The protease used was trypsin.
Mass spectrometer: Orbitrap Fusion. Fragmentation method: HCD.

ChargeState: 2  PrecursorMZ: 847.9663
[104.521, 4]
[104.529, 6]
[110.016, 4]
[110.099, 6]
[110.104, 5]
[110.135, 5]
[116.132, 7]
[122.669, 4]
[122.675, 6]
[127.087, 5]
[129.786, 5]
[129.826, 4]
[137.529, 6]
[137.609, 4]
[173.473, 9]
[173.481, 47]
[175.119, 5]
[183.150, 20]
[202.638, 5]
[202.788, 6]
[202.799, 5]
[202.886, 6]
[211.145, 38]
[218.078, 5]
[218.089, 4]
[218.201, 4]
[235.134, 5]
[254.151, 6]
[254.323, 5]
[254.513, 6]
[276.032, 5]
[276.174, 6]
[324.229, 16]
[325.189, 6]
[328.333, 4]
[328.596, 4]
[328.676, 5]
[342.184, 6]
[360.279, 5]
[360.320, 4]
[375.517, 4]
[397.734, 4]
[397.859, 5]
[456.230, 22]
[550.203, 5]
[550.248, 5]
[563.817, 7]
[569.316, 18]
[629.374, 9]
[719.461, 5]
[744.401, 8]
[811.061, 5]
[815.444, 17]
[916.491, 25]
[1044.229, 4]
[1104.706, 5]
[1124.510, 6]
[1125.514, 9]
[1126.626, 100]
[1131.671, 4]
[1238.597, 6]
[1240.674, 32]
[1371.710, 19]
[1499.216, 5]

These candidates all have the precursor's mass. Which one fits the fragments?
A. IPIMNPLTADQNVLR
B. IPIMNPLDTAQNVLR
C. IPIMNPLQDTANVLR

The answer is IPIMNPLTADQNVLR, option A.

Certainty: almost certain
Assignments: 175.119 = y1; 183.150 = a2; 211.145 = b2; 324.229 = b3; 325.189 = int(NPL); 342.184 = int(PIM); 456.230 = int(PIMN); 563.817 = y10^2+; 569.316 = b5; 629.374 = y5; 744.401 = y6; 815.444 = y7; 916.491 = y8; 1126.626 = y10; 1240.674 = y11; 1371.710 = y12